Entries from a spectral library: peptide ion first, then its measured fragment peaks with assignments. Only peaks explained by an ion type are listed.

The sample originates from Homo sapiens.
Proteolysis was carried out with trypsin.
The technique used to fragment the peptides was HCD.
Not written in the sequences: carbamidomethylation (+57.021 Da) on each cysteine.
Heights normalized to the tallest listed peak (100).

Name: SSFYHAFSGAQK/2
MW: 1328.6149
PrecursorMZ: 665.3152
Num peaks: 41
120.080 78 immonium F
129.065 9 internal GA
129.101 51 y1-H2O
130.085 26 y1-NH3
136.075 70 immonium Y
147.076 12 a2
147.112 48 y1
175.071 11 b2
209.103 16 internal HA
216.097 8 internal SGA
257.160 20 y2-H2O
258.144 33 y2-NH3
273.134 9 internal YH-CO
275.171 17 y2
301.129 22 internal YH
304.129 64 b3-H2O
322.139 22 b3
346.209 7 y3
403.229 13 y4
414.704 8 y8-NH3 2+
423.216 50 y8 2+
448.198 9 internal FYH
490.263 34 y5
504.748 19 y9 2+
519.233 7 b10-H2O 2+
578.283 16 y10 2+
637.329 52 y6
675.289 9 b6-H2O
691.342 12 y7-NH3
693.299 39 b6
708.368 100 y7
827.417 8 y8-H2O
828.400 10 y8-NH3
845.426 69 y8
927.398 10 b8
966.411 10 b9-H2O
984.424 18 b9
1008.491 23 y9
1027.464 9 a10
1055.459 29 b10
1183.512 7 b11
Conf.: very high, 99%

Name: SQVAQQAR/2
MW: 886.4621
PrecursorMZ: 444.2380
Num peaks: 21
143.118 20 internal VA-CO
171.113 8 internal VA
175.119 17 y1
188.104 4 a2
198.086 5 b2-H2O
199.072 9 b2-NH3
200.104 4 internal AQ
216.098 91 b2
228.134 4 internal QV
246.157 4 y2
297.157 4 b3-H2O
298.143 4 b3-NH3
315.168 10 b3
357.190 3 y3-NH3
374.218 7 y3
502.273 21 y4
556.285 4 y5-NH3
573.311 87 y5
625.295 13 b6-NH3
672.378 100 y6
783.415 18 y7-NH3
Conf.: very high, 99%

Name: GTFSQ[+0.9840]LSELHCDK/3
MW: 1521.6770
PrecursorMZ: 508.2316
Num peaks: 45
110.071 10 immonium H
120.081 100 immonium F
129.102 7 y1-H2O
130.087 3 y1-NH3
131.081 23 a2
141.066 5 b2-H2O
147.113 7 y1
159.077 15 b2
173.129 2 internal LS-CO
201.124 2 internal LS
207.113 11 internal FS-CO
235.108 6 internal FS
251.151 2 internal LH
262.141 4 y2
280.120 1 y4 2+
288.134 8 b3-H2O
312.156 4 internal SQ[+0.9840]L-H2O
330.167 4 internal SQ[+0.9840]L
336.661 1 y5 2+
346.139 6 internal FSQ[+0.9840]-H2O
364.149 3 internal FSQ[+0.9840]
393.183 1 b4
404.161 1 y3-H2O
405.141 2 y3-NH3
422.170 11 y3
444.702 2 y7 2+
467.226 3 internal SELH
501.241 4 y8 2+
501.741 4 y8 2+ 13C
556.757 5 y9-H2O 2+
557.253 6 y9-NH3 2+
559.229 14 y4
565.759 1 y9 2+
600.272 1 y10-H2O 2+
609.276 9 y10 2+
672.313 9 y5
783.356 2 y6-H2O
801.353 7 y6
870.383 2 y7-H2O
888.389 24 y7
984.443 2 y8-NH3
1001.472 10 y8
1113.502 2 y9-NH3
1130.502 3 y9
1217.536 2 y10
Conf.: very high, 98%

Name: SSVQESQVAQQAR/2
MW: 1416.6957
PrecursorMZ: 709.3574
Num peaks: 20
175.119 20 y1
216.098 20 internal SQ
228.135 31 internal VQ
246.157 20 y2
256.130 46 b3-H2O
258.109 22 internal QE
274.140 9 b3
327.130 12 internal QES-H2O
345.143 12 internal QES
374.218 13 y3
502.274 29 y4
531.244 8 b5
563.783 15 y10-H2O 2+
573.311 77 y5
672.377 50 y6
800.436 42 y7
887.473 100 y8
1016.513 81 y9
1127.553 20 y10-NH3
1144.574 36 y10
Conf.: very high, 99%

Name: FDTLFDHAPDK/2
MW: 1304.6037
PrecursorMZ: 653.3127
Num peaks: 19
110.071 25 immonium H
120.081 100 immonium F
129.103 14 y1-H2O
130.086 11 y1-NH3
147.113 13 y1
235.110 9 a2
262.140 5 y2
263.104 11 b2
324.131 5 internal DHA
346.140 7 b3-H2O
359.193 9 y3
364.152 10 b3
430.227 4 y4
513.253 5 y9-H2O 2+
522.262 5 y9 2+
567.294 5 y5
682.310 9 y6
829.383 12 y7
1043.533 6 y9
Conf.: very high, 99%